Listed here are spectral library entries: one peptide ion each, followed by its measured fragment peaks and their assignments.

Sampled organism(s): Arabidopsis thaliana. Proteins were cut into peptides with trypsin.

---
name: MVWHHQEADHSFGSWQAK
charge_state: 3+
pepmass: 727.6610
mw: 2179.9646
mz: [814.360,159.091,910.438,1134.470,882.890,823.406,203.120,975.925,721.654,676.339,473.269,324.144,651.289,816.340,636.268,218.149,589.261,1002.412,622.272,718.288,984.540,201.122,805.351,904.374,524.253,147.112,554.250,691.309,645.278,670.779,581.226,1247.486,918.384,736.821,1047.493,965.497,781.830,679.783,825.350,526.259]
y: [100,76,75,69,58,53,50,48,46,41,39,38,36,34,33,31,29,28,26,26,26,25,24,23,23,23,22,21,21,21,20,19,19,18,18,17,17,17,17,16]
assignment: ["y14^2+","imm. W","y8","b9","y15^2+","y7","a2","y16^2+","parent-H2O^3+","y6",null,"int(WH)",null,"b14-H2O^2+","b10^2+","y2","int(WHHQ)","b8-NH3",null,null,null,"y2-NH3","y14-H2O^2+",null,"y9^2+","y1","b4","b5",null,"b11-H2O^2+",null,null,"b15^2+","y13-H2O^2+","y9",null,"b13^2+","b11^2+","b14^2+","a4"]
Est. probability: 0.99

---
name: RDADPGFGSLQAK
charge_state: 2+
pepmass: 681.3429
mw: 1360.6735
mz: [458.199,904.493,903.391,1016.478,218.150,885.385,328.199,1215.585,443.196,988.479,1144.545,612.275,147.113,346.210,833.879,329.181,524.937,537.467,200.140,452.195,312.158,190.226,158.146]
y: [100,51,21,20,13,10,9,9,8,8,8,7,7,6,6,5,5,5,5,5,4,3,3]
assignment: ["b4","y9","b9","b10","y2","b9-H2O","y3-H2O","b12","b9-H2O^2+","a10","b11","b6","y1","y3",null,"y3-NH3",null,null,"y2-H2O","b9^2+",null,null,null]
Est. probability: 0.99

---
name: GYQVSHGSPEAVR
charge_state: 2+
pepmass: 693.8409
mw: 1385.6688
mz: [939.459,715.369,852.430,349.149,1038.525,193.097,175.119,575.280,571.312,221.089,658.348,345.221,685.331,426.717,684.823,147.112,248.159,535.248,225.099,1042.440,672.305,1074.127,238.116,260.198,921.444,292.131,1304.958,321.156,199.107,676.341,282.118,719.152,547.267,511.536,329.306,201.121,173.091,201.914,158.091]
y: [100,82,57,49,41,23,21,19,18,16,16,13,12,11,6,6,5,4,4,4,4,4,4,4,4,4,4,4,4,4,4,4,3,3,3,3,2,2,2]
assignment: ["y9","y7","y8","b3","y10","a2","y1","y11-NH3^2+","y5","b2","y6","y3","parent-NH3^2+","y8^2+",null,null,null,"b5","int(SH)",null,"b6",null,null,null,"y9-H2O",null,null,"a3",null,null,"int(SHG)",null,null,null,null,null,null,null,"y1-NH3"]
Est. probability: 0.99

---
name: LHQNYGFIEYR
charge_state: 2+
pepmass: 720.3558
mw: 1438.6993
mz: [1189.558,251.149,1061.499,663.811,1172.535,784.396,947.461,338.181,234.123,379.207,166.060,223.154,646.290,178.133,175.118,266.124,586.279,1044.481,467.224,1142.504,452.749,702.836,655.300,233.140,860.392,321.156,669.798,711.842,243.108,727.373,493.249,580.306,904.482,155.092,248.112,328.186,1102.540,1127.600,361.195,446.165]
y: [100,53,51,38,32,24,21,19,19,16,15,14,12,8,7,7,6,5,4,4,4,3,3,3,3,2,2,2,2,2,2,2,2,2,2,2,2,1,1,1]
assignment: ["y9","b2","y8","y10^2+","y9-NH3","y6","y7","y2",null,"b3",null,"a2",null,null,"y1","int(HQ)","y9-H2O^2+","y8-NH3","y3",null,null,null,"y10-NH3^2+","b2-H2O","b7","y2-NH3",null,"parent-NH3^2+","int(QN)","y5","b4","y4",null,null,null,null,null,null,"b3-H2O",null]
Est. probability: 0.99